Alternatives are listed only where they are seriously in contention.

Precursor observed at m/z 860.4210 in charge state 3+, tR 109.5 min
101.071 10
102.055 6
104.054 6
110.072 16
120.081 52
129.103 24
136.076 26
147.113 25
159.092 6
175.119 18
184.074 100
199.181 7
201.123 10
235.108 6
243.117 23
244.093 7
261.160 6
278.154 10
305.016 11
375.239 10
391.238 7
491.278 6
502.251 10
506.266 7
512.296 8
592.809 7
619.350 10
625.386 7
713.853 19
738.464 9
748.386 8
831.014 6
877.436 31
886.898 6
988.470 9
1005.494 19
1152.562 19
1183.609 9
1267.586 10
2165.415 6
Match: KFVHLLDQSDQDFQEELDLMK isolated at M+1
Chance of being right: 90%
Next best: none
Mods: none; Chemical formula: C114H176N28O38S; Intensity explained: 58%; Backbone bonds with an ion: 16 of 20; Protein: Ras GTPase-activating-like protein IQGAP1 (IQGAP1, P46940); Precursor neutral mass: 2578.241 Da (M+1 peak)
Explained peaks: 147.113 y1, 278.154 y2, 391.238 y3, 506.266 y4, 619.350 y5, 748.386 y6, 877.436 y7, 1005.494 y8, 1152.562 y9, 1267.586 y10, 375.239 b3, 512.296 b4, 625.386 b5, 738.464 b6, 491.278 b8++, 1183.609 b10, 713.853 b12++, 129.103 y1-H2O, 988.470 y8-NH3, 244.093 int. DQ, 101.071 Imm-Q, 102.055 Imm-E, 104.054 Imm-M, 110.072 Imm-H, 120.081 Imm-F

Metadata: Material from Homo sapiens was analysed. Sample conditions: material: bladder tissue; method: LC-MS/MS, Q Exactive HF. Proteolytic enzyme: trypsin. Peptides were fragmented with HCD.